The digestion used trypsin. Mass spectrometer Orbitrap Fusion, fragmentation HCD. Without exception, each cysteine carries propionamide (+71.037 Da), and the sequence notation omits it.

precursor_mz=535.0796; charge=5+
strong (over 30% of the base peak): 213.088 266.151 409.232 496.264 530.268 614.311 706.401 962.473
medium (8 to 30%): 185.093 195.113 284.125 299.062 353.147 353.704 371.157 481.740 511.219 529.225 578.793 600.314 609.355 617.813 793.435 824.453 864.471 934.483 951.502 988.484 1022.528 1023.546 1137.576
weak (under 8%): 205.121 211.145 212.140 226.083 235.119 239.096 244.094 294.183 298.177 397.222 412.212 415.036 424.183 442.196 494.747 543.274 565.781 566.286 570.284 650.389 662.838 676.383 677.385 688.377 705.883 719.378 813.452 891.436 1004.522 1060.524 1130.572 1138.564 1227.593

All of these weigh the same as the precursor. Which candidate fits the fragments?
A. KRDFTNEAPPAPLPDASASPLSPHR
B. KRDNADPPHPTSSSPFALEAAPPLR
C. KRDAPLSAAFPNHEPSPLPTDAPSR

KRDFTNEAPPAPLPDASASPLSPHR, choice A.

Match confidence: high
Marked peaks: 409.232: y3; 205.121: y3²⁺; 496.264: y4; 609.355: y5; 706.401: y6; 353.704: y6²⁺; 793.435: y7; 397.222: y7²⁺; 864.471: y8; 951.502: y9; 1137.576: y11; 617.813: y12²⁺; 412.212: y12³⁺; 891.436: b7; 962.473: b8; 481.740: b8²⁺; 530.268: b9²⁺; 578.793: b10²⁺; 614.311: b11²⁺; 662.838: b12²⁺; 719.378: b13²⁺; 934.483: y9-NH3; 1004.522: y10-H2O; 1138.564: b10-H2O; 570.284: b10-NH3²⁺; 185.093: int SP; 195.113: int PP; 211.145: int PL; 213.088: int PD; 226.083: int NE-H2O; 235.119: int PH; 244.094: int NE; 266.151: int APP; 284.125: int PDA; 298.177: int SPL; 371.157: int PDAS; 442.196: int PDASA; 529.225: int PDASAS